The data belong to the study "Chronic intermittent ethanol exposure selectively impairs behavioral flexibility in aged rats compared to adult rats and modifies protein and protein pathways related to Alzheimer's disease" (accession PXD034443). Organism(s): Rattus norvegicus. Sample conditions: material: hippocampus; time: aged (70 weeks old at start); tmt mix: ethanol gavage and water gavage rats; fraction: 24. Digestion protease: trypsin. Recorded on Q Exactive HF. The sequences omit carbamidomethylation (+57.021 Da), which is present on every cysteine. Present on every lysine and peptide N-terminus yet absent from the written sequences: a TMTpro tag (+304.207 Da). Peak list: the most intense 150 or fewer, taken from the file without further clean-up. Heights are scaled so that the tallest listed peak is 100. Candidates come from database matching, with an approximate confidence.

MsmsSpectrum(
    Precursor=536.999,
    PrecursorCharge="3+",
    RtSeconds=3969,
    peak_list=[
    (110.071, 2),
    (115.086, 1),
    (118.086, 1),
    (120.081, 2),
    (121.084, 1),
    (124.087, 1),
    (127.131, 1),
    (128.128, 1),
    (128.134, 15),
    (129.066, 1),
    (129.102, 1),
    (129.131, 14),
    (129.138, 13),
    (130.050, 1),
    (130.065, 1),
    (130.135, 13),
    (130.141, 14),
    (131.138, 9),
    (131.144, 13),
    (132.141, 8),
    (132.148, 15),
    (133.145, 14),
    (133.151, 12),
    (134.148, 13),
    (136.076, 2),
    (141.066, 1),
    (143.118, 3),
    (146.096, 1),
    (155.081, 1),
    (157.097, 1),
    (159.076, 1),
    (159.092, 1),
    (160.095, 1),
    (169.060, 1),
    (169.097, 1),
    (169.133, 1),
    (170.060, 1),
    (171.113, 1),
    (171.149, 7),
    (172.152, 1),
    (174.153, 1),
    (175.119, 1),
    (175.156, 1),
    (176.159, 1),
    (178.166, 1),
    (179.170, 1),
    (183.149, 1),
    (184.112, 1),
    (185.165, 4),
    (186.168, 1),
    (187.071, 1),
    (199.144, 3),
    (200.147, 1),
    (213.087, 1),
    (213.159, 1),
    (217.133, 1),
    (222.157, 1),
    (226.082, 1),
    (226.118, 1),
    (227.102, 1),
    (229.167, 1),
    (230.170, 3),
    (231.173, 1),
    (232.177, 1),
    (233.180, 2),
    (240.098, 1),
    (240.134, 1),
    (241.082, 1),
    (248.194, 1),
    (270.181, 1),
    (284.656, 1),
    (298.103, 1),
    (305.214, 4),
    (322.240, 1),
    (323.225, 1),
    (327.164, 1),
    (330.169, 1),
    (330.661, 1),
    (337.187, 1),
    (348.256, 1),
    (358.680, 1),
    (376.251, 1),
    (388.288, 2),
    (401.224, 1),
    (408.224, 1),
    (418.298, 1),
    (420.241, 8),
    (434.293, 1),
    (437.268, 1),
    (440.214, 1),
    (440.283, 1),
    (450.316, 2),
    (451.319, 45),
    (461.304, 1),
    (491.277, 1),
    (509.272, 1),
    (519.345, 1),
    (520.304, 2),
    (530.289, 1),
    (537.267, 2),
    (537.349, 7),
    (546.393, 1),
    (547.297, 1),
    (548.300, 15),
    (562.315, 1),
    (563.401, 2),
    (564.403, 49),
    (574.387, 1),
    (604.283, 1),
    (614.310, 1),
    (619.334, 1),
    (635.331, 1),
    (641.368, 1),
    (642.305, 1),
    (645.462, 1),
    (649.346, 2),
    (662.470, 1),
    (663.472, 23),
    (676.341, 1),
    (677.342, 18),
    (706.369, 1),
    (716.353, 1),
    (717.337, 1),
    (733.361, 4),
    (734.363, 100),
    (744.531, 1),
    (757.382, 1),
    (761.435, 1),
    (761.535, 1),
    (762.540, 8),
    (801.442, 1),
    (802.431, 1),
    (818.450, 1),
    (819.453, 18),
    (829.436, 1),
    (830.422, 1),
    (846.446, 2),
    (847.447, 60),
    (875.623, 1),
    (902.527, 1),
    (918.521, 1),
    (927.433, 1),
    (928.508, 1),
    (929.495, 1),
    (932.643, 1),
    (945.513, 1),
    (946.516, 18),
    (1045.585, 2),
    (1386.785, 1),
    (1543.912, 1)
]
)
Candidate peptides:
1. DQEGIVVLK: very strong
PTMs: only the fixed ones | Calculated monoisotopic mass: 1607.9744 Da | Share of listed intensity explained: 89% | Bond coverage: 8 of 8 | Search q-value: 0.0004 | Protein match: Intersectin-1 (Itsn1, Q9WVE9) | Protein positions: 463-471 | Neutral mass: 1607.975 Da
Fragment ions: b4 (734.363), b5 (847.447), y2 (564.403), y1 (451.319), y3 (663.472), a5 (819.453), b6 (946.516), b3 (677.342), tag reporter (128.134), tag reporter (132.148), b2 (548.300), tag reporter (129.131), tag reporter (133.145), tag reporter (130.141), tag reporter (130.135), tag reporter (129.138), tag reporter (134.148), tag reporter (131.144), tag reporter (133.151), tag reporter (131.138), y4 (762.540), b1 (420.241), tag reporter (132.141), internal VV-CO (171.149), internal IV-CO (185.165), cleaved tag (305.214), internal GI-CO (143.118), internal VV (199.144), b7 (1045.585), a3 (649.346), a2 (520.304), a6 (918.521), internal IV (213.159), a4 (706.369), b4-H2O (716.353), b2-H2O (530.289), b5-H2O (829.436), b4-NH3 (717.337), internal EG (187.071), b5-NH3 (830.422), y2-H2O (546.393), y1-NH3 (434.293), internal GI (171.113), y3-H2O (645.462), internal GIV (270.181), tag reporter (127.131), tag reporter (128.128), internal VV-CO isotope (172.152), b6-H2O (928.508), y4-H2O (744.531), internal IV-CO isotope (186.168), internal EG-H2O (169.060), y5 (875.623), b6-NH3 (929.495), internal EG-CO (159.076), internal VV isotope (200.147), y6 (932.643)